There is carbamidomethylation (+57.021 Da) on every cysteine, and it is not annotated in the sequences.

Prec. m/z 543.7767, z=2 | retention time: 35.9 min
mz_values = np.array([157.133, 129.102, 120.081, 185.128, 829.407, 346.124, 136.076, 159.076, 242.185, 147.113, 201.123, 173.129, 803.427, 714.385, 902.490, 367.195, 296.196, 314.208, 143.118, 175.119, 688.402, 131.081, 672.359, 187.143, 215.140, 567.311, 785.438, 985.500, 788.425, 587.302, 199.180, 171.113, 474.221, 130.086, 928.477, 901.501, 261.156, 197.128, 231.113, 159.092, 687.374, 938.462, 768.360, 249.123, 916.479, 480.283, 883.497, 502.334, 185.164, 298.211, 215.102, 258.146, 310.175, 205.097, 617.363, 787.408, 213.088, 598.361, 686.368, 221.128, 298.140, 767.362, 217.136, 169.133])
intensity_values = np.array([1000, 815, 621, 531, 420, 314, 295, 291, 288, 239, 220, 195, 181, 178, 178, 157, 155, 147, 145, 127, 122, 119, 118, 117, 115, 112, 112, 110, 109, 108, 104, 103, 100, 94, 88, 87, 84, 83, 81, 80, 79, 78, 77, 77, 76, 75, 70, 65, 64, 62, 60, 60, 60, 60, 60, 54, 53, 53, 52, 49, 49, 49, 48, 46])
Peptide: TGVDFSLGYK [99%]
Modifications: none
Chemical formula: C50H75N11O16
Calculated monoisotopic mass: 1085.5393 Da
Mass error: -0.4 ppm
Intensity explained: 37%
Order taken from the database: none
Fragment assignments: 120.081 = imm F; 129.102 = y1-H2O; 130.086 = y1-NH3; 131.081 = a2; 136.076 = imm Y; 147.113 = y1; 159.076 = b2; 258.146 = b3; 310.175 = y2; 367.195 = y3; 480.283 = y4; 567.311 = y5; 714.385 = y6; 829.407 = y7; 928.477 = y8; 985.500 = y9

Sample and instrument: Proteins were digested with trypsin. Mass spectrometer Q Exactive HF, fragmentation HCD.